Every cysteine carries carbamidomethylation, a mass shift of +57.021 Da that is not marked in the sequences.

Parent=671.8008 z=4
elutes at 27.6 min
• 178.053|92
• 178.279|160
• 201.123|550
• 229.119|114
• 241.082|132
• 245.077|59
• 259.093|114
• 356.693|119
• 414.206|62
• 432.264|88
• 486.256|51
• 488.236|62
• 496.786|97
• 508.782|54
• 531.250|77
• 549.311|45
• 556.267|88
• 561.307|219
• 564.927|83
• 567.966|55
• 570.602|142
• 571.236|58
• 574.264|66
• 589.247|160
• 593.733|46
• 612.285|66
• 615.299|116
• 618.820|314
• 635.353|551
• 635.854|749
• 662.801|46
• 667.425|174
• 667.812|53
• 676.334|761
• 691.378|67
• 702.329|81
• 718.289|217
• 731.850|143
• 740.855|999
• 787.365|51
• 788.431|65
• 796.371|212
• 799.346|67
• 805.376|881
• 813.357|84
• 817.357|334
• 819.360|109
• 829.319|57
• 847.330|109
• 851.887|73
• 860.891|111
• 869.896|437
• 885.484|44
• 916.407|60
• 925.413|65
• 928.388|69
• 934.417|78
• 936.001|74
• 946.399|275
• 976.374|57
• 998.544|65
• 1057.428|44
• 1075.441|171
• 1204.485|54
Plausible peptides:
1. DIKEESDEEEEDDEESGRLRFK (confidence 99%)
Mods: none
Chemical formula: C109H170N30O49
Theoretical neutral mass: 2683.1733 Da
Precursor mass error: +0.3 ppm
Protein: RNA-binding protein 33 (RBM33, Q96EV2)
Residues: 200-221
Peak identities: a2 201.123 | b2 229.119 | internal-EE-H2O 241.082 | internal-DE 245.077 | internal-EE 259.093 | y7 2+ 432.264 | b4 486.256 | y8 2+ 496.786 | y9 2+ 561.307 | b5 615.299 | y10 2+ 618.820 | y11 2+ 676.334 | b6 702.329 | y12-H2O 2+ 731.850 | y12 2+ 740.855 | y13-H2O 2+ 796.371 | b7-H2O 799.346 | y13 2+ 805.376 | b7 817.357 | y20 3+ 819.360 | y14-H2O 2+ 860.891 | y14 2+ 869.896 | y15-H2O 2+ 925.413 | b8-H2O 928.388 | y15 2+ 934.417 | b8 946.399 | b9-H2O 1057.428 | b9 1075.441 | b10 1204.485

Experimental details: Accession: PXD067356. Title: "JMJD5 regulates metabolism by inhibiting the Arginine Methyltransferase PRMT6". Species in the dataset: Homo sapiens and Mus musculus. The sample: genotype: JMJD5 wild type. The proteins underwent trypsin digestion. The spectra come from Orbitrap Fusion Lumos, and fragmentation was by HCD.